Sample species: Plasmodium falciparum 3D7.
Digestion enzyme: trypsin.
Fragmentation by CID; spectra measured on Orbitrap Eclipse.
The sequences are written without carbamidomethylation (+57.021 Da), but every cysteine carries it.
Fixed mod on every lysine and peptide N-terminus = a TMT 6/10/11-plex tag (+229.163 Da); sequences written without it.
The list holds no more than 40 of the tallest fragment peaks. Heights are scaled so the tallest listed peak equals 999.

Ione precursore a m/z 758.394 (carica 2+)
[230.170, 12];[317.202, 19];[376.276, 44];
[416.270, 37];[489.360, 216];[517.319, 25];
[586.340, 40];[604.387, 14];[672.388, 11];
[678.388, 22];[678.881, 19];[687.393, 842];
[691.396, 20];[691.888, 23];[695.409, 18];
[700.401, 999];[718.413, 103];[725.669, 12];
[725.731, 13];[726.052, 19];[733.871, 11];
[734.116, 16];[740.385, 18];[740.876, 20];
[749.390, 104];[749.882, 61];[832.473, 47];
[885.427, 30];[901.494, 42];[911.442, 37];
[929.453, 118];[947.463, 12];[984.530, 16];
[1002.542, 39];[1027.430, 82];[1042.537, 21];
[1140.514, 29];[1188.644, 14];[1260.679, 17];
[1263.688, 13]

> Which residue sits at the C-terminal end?
K = lysine.

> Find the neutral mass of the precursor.
1514.773 Da; that is (m/z − 1.00728) times 2.

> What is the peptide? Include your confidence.
1. SVTS[Phospho]NNDIK	near certain

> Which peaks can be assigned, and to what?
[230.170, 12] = cleaved tag;[317.202, 19] = b1;[376.276, 44] = y1;
[416.270, 37] = b2;[489.360, 216] = y2;[517.319, 25] = b3;
[586.340, 40] = b4-H3PO4;[604.387, 14] = y3;[672.388, 11] = none;
[678.388, 22] = none;[678.881, 19] = none;[687.393, 842] = none;
[691.396, 20] = none;[691.888, 23] = none;[695.409, 18] = none;
[700.401, 999] = none;[718.413, 103] = none;[725.669, 12] = none;
[725.731, 13] = none;[726.052, 19] = none;[733.871, 11] = none;
[734.116, 16] = none;[740.385, 18] = none;[740.876, 20] = none;
[749.390, 104] = parent-H2O 2+;[749.882, 61] = parent-NH3 2+;[832.473, 47] = y5;
[885.427, 30] = none;[901.494, 42] = y6-H3PO4;[911.442, 37] = none;
[929.453, 118] = b7-H3PO4;[947.463, 12] = none;[984.530, 16] = none;
[1002.542, 39] = y7-H3PO4;[1027.430, 82] = b7;[1042.537, 21] = b8-H3PO4;
[1140.514, 29] = b8;[1188.644, 14] = none;[1260.679, 17] = none;
[1263.688, 13] = none